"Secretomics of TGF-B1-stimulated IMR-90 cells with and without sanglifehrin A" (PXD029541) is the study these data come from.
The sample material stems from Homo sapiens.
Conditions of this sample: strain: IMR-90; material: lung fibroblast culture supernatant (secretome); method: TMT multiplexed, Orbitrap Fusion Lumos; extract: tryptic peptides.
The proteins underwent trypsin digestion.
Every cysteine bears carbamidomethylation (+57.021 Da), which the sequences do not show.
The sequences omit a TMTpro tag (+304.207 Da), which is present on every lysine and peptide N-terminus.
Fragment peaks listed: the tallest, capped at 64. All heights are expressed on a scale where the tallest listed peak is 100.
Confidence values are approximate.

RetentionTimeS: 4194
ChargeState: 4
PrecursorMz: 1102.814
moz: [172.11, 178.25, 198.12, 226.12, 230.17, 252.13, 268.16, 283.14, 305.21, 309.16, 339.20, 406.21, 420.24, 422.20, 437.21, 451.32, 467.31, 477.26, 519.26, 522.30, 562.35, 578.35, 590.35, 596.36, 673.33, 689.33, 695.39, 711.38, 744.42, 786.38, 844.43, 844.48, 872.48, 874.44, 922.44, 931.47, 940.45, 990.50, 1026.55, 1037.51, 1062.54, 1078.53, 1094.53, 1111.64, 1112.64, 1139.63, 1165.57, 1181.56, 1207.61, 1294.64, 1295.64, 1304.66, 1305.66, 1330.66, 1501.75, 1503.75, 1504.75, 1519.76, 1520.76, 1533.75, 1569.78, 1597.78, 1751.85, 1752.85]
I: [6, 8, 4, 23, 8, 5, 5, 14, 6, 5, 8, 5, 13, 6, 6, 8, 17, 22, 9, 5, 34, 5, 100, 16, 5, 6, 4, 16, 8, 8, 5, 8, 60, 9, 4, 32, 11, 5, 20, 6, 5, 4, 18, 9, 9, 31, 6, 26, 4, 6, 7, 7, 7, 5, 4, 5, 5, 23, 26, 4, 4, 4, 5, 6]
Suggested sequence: no peptide assigned
Neutral mass: 4407.227 Da